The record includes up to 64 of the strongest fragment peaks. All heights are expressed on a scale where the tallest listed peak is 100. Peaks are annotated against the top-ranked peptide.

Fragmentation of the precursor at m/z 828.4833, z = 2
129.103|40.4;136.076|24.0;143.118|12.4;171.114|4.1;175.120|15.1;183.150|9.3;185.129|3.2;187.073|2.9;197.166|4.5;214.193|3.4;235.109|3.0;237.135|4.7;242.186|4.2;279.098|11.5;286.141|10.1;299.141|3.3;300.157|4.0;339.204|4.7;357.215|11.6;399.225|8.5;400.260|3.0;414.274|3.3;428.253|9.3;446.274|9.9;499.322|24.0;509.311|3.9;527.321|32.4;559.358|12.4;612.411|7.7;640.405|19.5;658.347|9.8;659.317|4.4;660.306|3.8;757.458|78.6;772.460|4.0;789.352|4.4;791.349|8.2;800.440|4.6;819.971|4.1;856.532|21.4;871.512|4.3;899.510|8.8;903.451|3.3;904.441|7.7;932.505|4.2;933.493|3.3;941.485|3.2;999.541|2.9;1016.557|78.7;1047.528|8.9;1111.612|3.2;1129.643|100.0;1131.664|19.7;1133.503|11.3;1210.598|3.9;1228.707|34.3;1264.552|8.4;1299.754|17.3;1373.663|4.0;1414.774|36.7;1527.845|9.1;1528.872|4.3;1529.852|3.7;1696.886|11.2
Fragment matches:
y1	175.120
y7	757.458
y8	856.532
y9	1016.557
y10	1129.643
y11	1228.707
y12	1299.754
y13	1414.774
y14	1527.845
b2	242.186
b3	357.215
b4	428.253
b5	527.321
b6	640.405
b7	800.440
b8	899.510
y9-NH3	999.541
b3-H2O	339.204
b5-H2O	509.311
a2	214.193
a4	400.260
a5	499.322
a6	612.411
a8	871.512
p-NH3 2+	819.971
internal-DA	187.073
internal-DAV	286.141
internal-LDA	300.157
internal-LDAV	399.225
Best hit: KLDAVIC(cam)VPATLLSR 98%
Chemical formula: C73H130N20O21S; Calculated monoisotopic mass: 1654.9440 Da; Mass error: +4.8 ppm; Intensity explained: 67%; Bonds covered: 9 of 14; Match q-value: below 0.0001; Order not fixed by the main ion series: P9-S14
Probably mixed in: AVGESSEKPLLYYDC(cam)NVLGTLR, 3+, precursor 828.76. Ions: b2 171.114, y4 446.274, y5 559.358, y8 932.505, y9 1047.528, y10 1210.598, y11 1373.663, y14 1696.886

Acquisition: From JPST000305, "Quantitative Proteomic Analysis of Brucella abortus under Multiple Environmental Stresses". This sample is of Brucella abortus origin. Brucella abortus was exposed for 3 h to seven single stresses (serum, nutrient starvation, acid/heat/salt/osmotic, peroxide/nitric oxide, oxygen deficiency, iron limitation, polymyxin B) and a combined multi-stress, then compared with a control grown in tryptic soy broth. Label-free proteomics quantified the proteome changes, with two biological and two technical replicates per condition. The sample: strain: 104-M; material: cells. Peptides were produced with trypsin as the protease. Instrument for these spectra: Q Exactive.